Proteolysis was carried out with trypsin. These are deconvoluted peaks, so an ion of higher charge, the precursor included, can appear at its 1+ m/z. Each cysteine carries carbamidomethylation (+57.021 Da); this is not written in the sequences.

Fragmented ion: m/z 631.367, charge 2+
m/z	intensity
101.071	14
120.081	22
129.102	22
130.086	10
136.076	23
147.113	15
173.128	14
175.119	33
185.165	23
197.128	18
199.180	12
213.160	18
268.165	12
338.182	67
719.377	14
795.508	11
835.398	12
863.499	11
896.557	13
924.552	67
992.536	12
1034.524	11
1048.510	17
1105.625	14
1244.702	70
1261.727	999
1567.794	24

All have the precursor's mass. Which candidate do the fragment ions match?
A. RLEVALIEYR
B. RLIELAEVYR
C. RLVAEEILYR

Answer A: RLEVALIEYR. The number of matched b and y ions is 7 for A, 5 for B and 5 for C.

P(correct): 99%
Peak labels:
1261.727 → precursor
924.552 → b8
338.182 → y2
175.119 → y1
136.076 → immonium Y
1105.625 → y9
896.557 → a8
992.536 → y8
795.508 → b7
863.499 → y7